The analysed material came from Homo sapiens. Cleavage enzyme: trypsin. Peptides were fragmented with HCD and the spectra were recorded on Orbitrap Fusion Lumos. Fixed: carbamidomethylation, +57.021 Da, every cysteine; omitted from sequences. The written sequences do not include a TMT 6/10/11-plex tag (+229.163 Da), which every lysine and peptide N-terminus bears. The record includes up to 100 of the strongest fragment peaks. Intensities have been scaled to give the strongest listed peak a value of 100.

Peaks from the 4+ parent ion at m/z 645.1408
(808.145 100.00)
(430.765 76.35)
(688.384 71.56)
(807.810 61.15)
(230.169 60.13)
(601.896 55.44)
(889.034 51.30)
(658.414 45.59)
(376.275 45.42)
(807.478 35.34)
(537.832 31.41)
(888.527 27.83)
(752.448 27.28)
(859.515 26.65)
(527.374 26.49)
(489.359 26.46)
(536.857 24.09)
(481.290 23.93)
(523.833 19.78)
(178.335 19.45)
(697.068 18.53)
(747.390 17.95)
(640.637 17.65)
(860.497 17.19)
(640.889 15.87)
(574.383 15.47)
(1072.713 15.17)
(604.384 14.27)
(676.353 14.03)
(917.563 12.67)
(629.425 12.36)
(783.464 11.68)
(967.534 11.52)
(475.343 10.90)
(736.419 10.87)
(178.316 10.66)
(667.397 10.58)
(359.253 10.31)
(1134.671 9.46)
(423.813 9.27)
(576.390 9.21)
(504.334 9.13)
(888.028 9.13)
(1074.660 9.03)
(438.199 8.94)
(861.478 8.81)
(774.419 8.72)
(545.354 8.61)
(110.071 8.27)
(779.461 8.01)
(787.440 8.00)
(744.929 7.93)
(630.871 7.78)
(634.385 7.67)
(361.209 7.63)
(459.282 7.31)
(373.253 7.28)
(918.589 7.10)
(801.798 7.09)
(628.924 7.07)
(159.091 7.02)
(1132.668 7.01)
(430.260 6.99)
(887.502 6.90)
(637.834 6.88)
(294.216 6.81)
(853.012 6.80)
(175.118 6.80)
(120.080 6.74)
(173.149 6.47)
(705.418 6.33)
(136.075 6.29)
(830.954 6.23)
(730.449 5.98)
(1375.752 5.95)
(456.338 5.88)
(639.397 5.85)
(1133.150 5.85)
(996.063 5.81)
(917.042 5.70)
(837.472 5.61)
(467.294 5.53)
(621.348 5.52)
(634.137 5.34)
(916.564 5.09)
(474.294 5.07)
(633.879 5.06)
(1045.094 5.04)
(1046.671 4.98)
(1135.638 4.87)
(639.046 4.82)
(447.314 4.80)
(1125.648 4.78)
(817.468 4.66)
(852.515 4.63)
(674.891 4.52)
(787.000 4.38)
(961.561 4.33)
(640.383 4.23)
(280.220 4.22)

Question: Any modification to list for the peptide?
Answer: No, none to report.

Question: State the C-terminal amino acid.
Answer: Lysine [K].

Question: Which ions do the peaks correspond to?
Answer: y1 +K (376.28), y2 +L (489.36), y3 +D (604.38), y5^2 +QK (545.35), y6^2 +I (601.90), y8^2 +WD (752.45), y10^2 +TL (859.52), y11^2 +D (917.04), y13^2 +SA (996.06), b1^2 +K (294.22), b3^2 +SA (373.25), b4^2 +D (430.77), b5 +T (961.56), b5^2 (481.29), b6 +L (1074.66), b6^2 (537.83), b7^2 +W (630.87), b8 +D (1375.75), b8^2 (688.38), b9^2 +I (744.93), b12^2 +QKD (1045.09), b12^3 (697.07), y1-17 (359.25), b9-17^2 (736.42), p-18^4 (640.64), p-17^4 (640.89), imm W (159.09), cleaved tag (230.17)

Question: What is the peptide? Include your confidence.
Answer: KSADTLWDIQKDLK 99%